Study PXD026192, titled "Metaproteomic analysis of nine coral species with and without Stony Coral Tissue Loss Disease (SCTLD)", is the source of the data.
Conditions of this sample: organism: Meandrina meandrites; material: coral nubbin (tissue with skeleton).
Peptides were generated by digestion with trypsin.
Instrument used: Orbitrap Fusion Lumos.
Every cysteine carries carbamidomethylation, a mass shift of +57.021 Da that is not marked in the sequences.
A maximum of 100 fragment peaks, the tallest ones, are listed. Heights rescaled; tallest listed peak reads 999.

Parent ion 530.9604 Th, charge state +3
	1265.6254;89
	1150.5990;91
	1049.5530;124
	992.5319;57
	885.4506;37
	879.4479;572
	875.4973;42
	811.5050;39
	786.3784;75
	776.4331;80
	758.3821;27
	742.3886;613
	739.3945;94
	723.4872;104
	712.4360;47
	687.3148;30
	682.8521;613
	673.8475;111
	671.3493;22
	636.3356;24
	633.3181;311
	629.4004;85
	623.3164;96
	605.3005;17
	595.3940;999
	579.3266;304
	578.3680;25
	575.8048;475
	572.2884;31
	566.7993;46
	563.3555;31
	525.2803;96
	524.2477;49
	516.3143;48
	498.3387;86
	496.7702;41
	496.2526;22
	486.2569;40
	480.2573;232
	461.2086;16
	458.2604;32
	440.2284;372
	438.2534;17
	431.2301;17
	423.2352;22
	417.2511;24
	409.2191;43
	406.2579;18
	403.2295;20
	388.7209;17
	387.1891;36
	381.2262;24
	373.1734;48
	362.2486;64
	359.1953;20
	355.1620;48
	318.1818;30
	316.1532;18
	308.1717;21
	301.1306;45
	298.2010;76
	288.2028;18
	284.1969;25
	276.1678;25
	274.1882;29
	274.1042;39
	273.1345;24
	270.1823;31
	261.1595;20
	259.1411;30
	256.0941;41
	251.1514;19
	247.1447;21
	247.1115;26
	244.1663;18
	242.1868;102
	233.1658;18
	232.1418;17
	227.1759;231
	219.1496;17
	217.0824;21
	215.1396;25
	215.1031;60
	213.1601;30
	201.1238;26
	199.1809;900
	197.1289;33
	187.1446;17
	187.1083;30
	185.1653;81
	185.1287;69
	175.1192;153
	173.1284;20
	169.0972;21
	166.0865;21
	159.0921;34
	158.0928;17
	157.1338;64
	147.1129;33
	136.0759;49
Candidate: unassigned
Neutral mass: 1589.859 Da